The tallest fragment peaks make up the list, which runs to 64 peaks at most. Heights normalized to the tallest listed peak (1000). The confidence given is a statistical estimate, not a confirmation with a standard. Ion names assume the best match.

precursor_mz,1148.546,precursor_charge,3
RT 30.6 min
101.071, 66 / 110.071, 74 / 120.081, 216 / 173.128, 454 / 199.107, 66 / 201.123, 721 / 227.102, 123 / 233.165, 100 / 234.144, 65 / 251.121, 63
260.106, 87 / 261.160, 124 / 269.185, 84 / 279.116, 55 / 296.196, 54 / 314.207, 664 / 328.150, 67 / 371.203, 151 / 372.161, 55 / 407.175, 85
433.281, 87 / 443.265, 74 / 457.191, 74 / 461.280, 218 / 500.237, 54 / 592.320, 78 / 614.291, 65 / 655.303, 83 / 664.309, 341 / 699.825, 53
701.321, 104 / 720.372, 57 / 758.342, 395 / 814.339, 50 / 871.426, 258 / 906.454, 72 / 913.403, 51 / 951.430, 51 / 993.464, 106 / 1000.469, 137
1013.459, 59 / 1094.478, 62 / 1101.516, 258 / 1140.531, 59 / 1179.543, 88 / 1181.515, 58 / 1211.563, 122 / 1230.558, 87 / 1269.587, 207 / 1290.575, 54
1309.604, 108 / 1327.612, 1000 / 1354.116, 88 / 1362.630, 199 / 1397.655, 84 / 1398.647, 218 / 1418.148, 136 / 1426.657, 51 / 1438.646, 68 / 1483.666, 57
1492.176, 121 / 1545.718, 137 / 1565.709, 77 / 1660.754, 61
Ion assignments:
- y2, 234.14
- y3, 371.20
- y5, 614.29
- y6, 701.32
- y7, 758.34
- y8, 871.43
- y9, 1000.47
- y10, 1101.52
- y11, 1230.56
- y12, 1327.61
- y12 2+, 664.31
- y13, 1398.65
- y13 2+, 699.83
- y14, 1545.72
- y15, 1660.75
- y18 2+, 1013.46
- y23 2+, 1269.59
- y24 2+, 1362.63
- y25 2+, 1426.66
- y26 2+, 1492.18
- y27 2+, 1565.71
- b2, 201.12
- b3, 314.21
- b4, 461.28
- b5, 592.32
- b6, 720.37
- b7, 906.45
- y12-H2O, 1309.60
- y12-H2O 2+, 655.30
- y24-NH3 2+, 1354.12
- y25-NH3 2+, 1418.15
- y26-NH3 2+, 1483.67
- b3-H2O, 296.20
- b4-H2O, 443.27
- a2, 173.13
- a4, 433.28
- PE-CO internal, 199.11
- PE internal, 227.10
- LF-CO internal, 233.17
- FM-CO internal, 251.12
- MQ internal, 260.11
- LF internal, 261.16
- FM internal, 279.12
- PET internal, 328.15
- FMQ internal, 407.18
- PETE internal, 457.19
- Q immonium, 101.07
- H immonium, 110.07
- F immonium, 120.08
Matches:
- SLLFMQWGQIVDHDLDFAPETELGSNEHSK (firm, 99%)
Chemical formula: C153H227N39O50S
Theoretical neutral mass: 3442.6140 Da
Share of listed intensity explained: 89%
Observed mass: 3442.616 Da

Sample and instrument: Digestion was done with trypsin. The instrument in this experiment was Orbitrap Exploris 480.